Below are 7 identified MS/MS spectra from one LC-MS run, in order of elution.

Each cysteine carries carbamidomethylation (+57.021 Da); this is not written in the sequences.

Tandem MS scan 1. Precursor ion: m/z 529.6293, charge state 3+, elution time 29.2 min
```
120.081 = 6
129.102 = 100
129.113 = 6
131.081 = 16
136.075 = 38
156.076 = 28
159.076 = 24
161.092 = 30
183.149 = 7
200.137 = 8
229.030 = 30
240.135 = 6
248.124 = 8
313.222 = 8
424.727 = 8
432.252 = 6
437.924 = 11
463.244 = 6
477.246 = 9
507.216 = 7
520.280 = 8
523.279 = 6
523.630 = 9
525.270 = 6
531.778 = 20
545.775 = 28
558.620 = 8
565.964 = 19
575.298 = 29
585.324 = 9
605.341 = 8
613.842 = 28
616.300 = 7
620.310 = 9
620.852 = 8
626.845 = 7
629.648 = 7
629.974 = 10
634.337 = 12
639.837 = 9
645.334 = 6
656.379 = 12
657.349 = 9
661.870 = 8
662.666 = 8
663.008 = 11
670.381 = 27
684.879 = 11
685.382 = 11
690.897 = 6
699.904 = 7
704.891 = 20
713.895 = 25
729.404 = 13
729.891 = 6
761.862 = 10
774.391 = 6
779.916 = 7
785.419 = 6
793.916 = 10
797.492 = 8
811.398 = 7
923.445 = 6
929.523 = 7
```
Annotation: 161.092 = y2; 200.137 = b2; 248.124 = y3; 313.222 = b3; 523.630 = p-H2O^3+; 585.324 = b10^2+; 613.842 = b11^2+; 661.870 = b12-NH3^2+; 670.381 = b12^2+; 704.891 = b13-H2O^2+; 713.895 = b13^2+; 729.891 = y14^2+; 797.492 = b7
Matches:
#1 KAIEKNLKEDGISAA: 0.99
PTMs: none | Calculated mass: 1585.8675 Da | Source protein: Guanine nucleotide-binding protein G(o) subunit alpha (GNAO1, P09471) | Species: Homo sapiens | Order taken from the database: E4-L7, K8-D10

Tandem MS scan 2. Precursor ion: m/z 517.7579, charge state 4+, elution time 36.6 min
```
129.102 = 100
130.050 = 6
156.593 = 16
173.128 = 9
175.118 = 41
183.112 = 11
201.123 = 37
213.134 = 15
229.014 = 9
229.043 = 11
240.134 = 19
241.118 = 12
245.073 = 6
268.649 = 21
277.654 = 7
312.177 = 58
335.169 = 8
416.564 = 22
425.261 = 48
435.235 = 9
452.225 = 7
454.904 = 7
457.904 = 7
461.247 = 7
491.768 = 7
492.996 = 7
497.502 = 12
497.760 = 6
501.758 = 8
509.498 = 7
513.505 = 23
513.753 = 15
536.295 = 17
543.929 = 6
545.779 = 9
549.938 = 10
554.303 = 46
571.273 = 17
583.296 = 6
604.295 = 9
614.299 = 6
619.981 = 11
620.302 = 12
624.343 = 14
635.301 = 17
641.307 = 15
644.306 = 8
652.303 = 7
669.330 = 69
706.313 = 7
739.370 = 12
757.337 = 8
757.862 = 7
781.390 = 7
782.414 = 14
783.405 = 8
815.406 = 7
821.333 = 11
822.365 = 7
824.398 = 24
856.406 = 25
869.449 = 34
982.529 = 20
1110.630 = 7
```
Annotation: 156.593 = y2^2+; 173.128 = int LS-CO; 175.118 = y1; 183.112 = int LS-H2O; 201.123 = int LS; 213.134 = y3^2+; 240.134 = b2-H2O; 241.118 = b2-NH3; 268.649 = y4-H2O^2+; 277.654 = y4^2+; 312.177 = y2; 335.169 = y5^2+; 416.564 = y10^3+; 425.261 = y3; 454.904 = y11^3+; 491.768 = y8^2+; 501.758 = p-CH4SO^4+; 513.505 = p-NH3^4+; 513.753 = p-NH3^4+ M+1; 536.295 = y4-H2O; 554.303 = y4; 571.273 = y14^3+; 604.295 = y15^3+; 624.343 = y10^2+; 652.303 = y5-NH3; 669.330 = y5; 706.313 = b6; 739.370 = y12^2+; 757.337 = b7-CH4SO; 757.862 = b13^2+; 782.414 = y6; 821.333 = b7; 856.406 = y14^2+; 869.449 = y7; 982.529 = y8; 1110.630 = y9
Matches:
#1 KEVSM[+15.9949]DDHKLSLDELHR: 0.99
PTMs: oxidation on M5 | Calculated mass: 2067.0055 Da | Source protein: Sodium/potassium-transporting ATPase subunit alpha-1 (ATP1A1, P05023) | Species: Homo sapiens | Order taken from the database: K1-E2, S4-M5

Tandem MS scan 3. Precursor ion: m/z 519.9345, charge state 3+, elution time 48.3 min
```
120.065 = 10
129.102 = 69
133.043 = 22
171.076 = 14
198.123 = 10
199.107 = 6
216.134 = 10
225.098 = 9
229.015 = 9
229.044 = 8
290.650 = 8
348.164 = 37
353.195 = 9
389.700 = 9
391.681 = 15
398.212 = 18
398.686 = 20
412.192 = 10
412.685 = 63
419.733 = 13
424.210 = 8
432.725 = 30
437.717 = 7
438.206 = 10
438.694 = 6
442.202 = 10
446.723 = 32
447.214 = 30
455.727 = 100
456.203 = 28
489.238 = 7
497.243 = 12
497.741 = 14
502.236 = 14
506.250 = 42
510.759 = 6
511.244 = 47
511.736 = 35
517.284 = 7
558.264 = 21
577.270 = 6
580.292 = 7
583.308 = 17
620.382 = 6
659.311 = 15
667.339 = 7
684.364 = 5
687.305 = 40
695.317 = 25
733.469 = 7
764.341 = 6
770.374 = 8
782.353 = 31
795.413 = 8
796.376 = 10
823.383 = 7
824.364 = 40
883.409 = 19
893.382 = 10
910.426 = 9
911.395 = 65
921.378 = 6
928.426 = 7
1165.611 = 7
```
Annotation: 120.065 = y1; 133.043 = imm C(cam); 517.284 = b9-H2O^2+; 583.308 = b10^2+; 620.382 = b5; 733.469 = b6; 921.378 = y8-NH3; 1165.611 = b10
Matches:
#1 KIQHILCTGNLCT: 0.90
PTMs: only the fixed ones | Calculated mass: 1556.7803 Da | Source protein: Vacuolar protein sorting-associated protein 29 (VPS29, Q9UBQ0) | Species: Homo sapiens | Order taken from the database: K1-I5, C7-N10, L11-C12

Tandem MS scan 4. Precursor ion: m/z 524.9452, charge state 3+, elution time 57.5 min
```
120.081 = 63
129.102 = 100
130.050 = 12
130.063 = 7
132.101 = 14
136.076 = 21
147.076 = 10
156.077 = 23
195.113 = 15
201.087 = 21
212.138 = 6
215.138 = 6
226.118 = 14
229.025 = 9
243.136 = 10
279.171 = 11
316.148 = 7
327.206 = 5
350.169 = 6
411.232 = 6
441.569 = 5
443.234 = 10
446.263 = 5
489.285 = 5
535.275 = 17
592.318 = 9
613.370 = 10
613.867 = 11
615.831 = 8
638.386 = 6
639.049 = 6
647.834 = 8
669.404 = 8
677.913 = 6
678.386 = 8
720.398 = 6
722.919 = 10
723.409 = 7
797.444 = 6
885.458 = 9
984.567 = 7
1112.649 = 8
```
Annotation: 120.081 = imm F; 132.101 = y1; 226.118 = b2-NH3; 279.171 = y2; 443.234 = b7^2+; 535.275 = b9^2+; 647.834 = b11^2+; 885.458 = b7
Matches:
#1 KNREPLM[+15.9949]PSPQFI: 0.90
PTMs: oxidation on M7 | Calculated mass: 1571.8130 Da | Source protein: Mitochondrial import receptor subunit TOM70 (TOMM70, O94826) | Species: Homo sapiens | Order taken from the database: K1-M7, P8-S9, P10-Q11

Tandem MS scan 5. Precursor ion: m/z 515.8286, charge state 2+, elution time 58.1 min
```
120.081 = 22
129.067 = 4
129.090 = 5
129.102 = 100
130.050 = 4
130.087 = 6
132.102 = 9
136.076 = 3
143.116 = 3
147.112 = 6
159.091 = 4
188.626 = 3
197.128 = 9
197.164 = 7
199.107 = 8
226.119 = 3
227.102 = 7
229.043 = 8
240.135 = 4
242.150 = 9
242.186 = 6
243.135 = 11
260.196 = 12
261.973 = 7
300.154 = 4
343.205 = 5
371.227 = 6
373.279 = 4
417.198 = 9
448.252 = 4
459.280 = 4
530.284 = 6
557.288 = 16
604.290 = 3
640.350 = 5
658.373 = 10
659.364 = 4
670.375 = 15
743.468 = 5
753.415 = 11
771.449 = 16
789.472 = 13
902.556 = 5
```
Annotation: 132.102 = y1; 242.186 = b2; 260.196 = y2; 343.205 = y6-NH3^2+; 373.279 = y3; 658.373 = b6; 743.468 = a7; 771.449 = b7; 789.472 = y7; 902.556 = y8
Matches:
#1 KISSLEIKL: 0.99
PTMs: none | Calculated mass: 1029.6434 Da | Source protein: Coiled-coil domain-containing protein 91 (CCDC91, Q7Z6B0) | Species: Homo sapiens | Order taken from the database: S3-E6

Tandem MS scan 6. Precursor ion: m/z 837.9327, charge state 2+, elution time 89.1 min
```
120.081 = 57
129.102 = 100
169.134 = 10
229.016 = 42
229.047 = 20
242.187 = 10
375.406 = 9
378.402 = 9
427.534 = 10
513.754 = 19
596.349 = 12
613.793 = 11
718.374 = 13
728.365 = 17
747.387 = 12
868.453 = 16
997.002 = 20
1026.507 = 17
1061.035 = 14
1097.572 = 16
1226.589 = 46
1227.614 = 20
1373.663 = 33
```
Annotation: 120.081 = imm F; 242.187 = b2; 513.754 = b9^2+; 613.793 = b11^2+; 1026.507 = b9; 1226.589 = b11; 1373.663 = b12
Matches:
#1 KLQLDSPEDAEFIVA: 0.90
PTMs: none | Calculated mass: 1673.8512 Da | Source protein: 26S proteasome non-ATPase regulatory subunit 3 (PSMD3, O43242) | Species: Homo sapiens | Order taken from the database: K1-L2, Q3-D9, A10-E11, I13-A15

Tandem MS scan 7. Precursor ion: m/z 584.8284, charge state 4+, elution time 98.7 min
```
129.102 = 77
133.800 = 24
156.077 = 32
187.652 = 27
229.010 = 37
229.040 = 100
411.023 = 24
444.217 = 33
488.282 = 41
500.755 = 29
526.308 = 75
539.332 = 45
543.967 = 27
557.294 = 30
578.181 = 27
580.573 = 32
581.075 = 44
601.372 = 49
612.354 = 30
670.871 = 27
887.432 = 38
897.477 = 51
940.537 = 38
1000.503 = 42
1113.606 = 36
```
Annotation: 156.077 = y1; 444.217 = b8^2+; 500.755 = b9^2+; 526.308 = y4; 557.294 = b10^2+; 580.573 = p-NH3^4+; 612.354 = y10^2+; 670.871 = b12^2+; 887.432 = b8; 897.477 = y7; 1000.503 = b9; 1113.606 = b10
Matches:
#1 KREATADDLIKVVEELTRIH: 0.90
PTMs: none | Calculated mass: 2335.2860 Da | Source protein: DNA damage-binding protein 1 (DDB1, Q16531) | Species: Homo sapiens | Order taken from the database: K1-D8, K11-V12, E14-L16, T17-I19

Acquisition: Sampled organism(s): Homo sapiens. Sarkosyl-insoluble pellets from frontal cortex of Alzheimer's disease brains were analysed by quantitative proteomics to measure amyloid-beta and tau peptides and their modifications. All runs are from AD brains; there is no control group. The sample: material: frontal cortex; clinical group: Alzheimer's disease. Proteins were digested with Lys-N. Measured on Orbitrap Eclipse (HCD).